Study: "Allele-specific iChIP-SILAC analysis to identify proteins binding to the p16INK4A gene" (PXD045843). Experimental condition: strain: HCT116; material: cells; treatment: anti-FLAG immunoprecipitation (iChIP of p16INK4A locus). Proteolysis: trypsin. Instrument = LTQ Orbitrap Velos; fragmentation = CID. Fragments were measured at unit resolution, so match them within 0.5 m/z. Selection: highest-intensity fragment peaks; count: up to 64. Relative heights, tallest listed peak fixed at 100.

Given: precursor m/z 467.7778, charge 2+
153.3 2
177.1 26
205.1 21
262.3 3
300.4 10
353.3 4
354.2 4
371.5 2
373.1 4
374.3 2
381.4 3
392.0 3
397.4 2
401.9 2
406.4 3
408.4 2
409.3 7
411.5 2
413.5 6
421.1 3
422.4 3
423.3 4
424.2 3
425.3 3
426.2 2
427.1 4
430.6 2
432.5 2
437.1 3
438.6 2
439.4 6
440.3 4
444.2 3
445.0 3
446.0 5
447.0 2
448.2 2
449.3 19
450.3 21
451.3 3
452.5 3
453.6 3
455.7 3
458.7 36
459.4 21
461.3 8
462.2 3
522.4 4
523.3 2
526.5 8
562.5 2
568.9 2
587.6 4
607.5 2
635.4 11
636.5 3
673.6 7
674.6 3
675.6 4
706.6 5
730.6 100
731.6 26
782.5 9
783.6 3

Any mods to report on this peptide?
Yes. Present: a heavy SILAC label on K8.

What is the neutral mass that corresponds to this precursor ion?
(m/z − 1.00728) × 2 = 933.541 Da.

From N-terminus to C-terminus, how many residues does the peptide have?
Peptide length = 8 residues.

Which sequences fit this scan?
GFGFILFK[Label:13C(6)], secure

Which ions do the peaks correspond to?
y6 = 730.6 | p-H2O²⁺ = 458.7 | a2 = 177.1 | y6 M+1 = 731.6 | b2 = 205.1 | b6 = 635.4 | y2 = 300.4 | b7 = 782.5 | y4 = 526.5 | y5 = 673.6 | b4 = 409.3 | y3 = 413.5 | b5 = 522.4 | b7 M+1 = 783.6 | b6 M+1 = 636.5 | y5 M+1 = 674.6 | b3 = 262.3 | y1 = 153.3 | b5 M+1 = 523.3

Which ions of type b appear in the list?
b2, b3, b4, b5, b6 and b7.

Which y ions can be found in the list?
y1, y2, y3, y4, y5 and y6.